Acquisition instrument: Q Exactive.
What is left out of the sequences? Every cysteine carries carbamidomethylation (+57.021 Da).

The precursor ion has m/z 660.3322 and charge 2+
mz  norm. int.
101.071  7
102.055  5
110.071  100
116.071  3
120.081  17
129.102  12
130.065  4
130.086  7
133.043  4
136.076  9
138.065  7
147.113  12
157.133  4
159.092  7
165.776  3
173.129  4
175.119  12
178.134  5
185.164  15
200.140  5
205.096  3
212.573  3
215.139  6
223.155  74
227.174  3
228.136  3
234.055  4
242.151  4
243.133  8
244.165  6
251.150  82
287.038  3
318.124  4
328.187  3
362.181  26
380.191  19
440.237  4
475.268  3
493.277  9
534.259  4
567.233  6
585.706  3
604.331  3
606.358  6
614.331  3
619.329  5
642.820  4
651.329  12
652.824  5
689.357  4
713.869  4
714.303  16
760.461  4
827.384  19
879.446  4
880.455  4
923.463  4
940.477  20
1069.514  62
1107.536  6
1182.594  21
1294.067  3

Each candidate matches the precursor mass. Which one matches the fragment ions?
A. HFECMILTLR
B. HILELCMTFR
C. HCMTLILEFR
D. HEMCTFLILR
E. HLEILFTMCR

E = HLEILFTMCR. Matched ions (b and y): 2 for A, 8 for B, 2 for C, 2 for D and 11 for E.

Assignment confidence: 0.99
Annotated peaks:
immonium E	102.055
immonium H	110.071
immonium F	120.081
immonium C(cam)	133.043
y1	175.119
internal LE-CO	215.139
a2	223.155
internal IL	227.174
internal LE	243.133
b2	251.150
y2-NH3	318.124
b3-H2O	362.181
b3	380.191
b4-H2O	475.268
b4	493.277
y4	567.233
b5	606.358
prec-H2O++	651.329
y5	714.303
y6	827.384
y7	940.477
y8	1069.514
y9	1182.594